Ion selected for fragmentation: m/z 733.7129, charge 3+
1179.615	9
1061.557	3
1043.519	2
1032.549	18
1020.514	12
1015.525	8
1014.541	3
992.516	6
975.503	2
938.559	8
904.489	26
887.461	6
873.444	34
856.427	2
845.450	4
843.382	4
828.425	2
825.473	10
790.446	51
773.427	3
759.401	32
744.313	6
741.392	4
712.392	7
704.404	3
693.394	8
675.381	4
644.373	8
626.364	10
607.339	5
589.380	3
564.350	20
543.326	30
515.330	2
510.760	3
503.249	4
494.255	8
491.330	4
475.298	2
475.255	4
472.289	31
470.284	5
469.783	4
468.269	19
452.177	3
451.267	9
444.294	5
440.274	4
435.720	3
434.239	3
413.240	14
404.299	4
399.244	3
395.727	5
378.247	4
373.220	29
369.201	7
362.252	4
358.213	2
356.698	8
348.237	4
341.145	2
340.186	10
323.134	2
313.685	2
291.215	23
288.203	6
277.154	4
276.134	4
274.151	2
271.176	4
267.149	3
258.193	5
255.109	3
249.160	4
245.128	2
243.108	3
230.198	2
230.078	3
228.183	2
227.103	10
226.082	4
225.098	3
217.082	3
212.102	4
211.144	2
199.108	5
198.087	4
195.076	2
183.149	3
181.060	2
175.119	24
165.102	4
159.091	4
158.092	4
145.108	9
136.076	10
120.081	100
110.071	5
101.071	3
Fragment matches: 175.12 y1, 288.20 y2, 451.27 y3, 564.35 y4, 693.39 y5, 790.45 y6, 395.73 y6++, 904.49 y7, 1032.55 y8, 1179.62 y9, 258.19 b1, 373.22 b2, 472.29 b3, 543.33 b4, 644.37 b5, 759.40 b6, 873.44 b7, 1020.51 b8, 158.09 y1-NH3, 271.18 y2-NH3, 434.24 y3-NH3, 675.38 y5-H2O, 773.43 y6-NH3, 887.46 y7-NH3, 1014.54 y8-H2O, 1015.53 y8-NH3, 626.36 b5-H2O, 741.39 b6-H2O, 230.20 a1, 444.29 a3, 515.33 a4, 845.45 a7, 992.52 a8, 199.11 PE-CO internal, 212.10 NP internal, 217.08 TD internal, 227.10 PE internal, 230.08 DN internal, 243.11 QN internal, 249.16 LY-CO internal, 276.13 FQ internal, 277.15 LY internal, 323.13 NPE-H2O internal, 340.19 PEL internal, 341.15 NPE internal, 503.25 PELY internal, 101.07 immonium Q, 120.08 immonium F, 136.08 immonium Y, 145.11 tag ion
Peptide: (+144.10)-LDVATDNFFQNPELYIR (prob. 0.99)
Modified residues: an iTRAQ 4-plex tag on the N-terminus | Chemical formula: C98[13C]3H151N24[15N]O30 | Precursor mass error: +1.8 ppm | Matched intensity: 72% | Neutral mass: 2198.117 Da | Residues the ladder does not order: none

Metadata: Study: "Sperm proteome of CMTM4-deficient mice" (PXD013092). Sample: Mus musculus. Sample details: material: sperm; itraq mix: Cmtm4 knockout and wild type. The digest was prepared with trypsin. Note that the instrument was Q Exactive.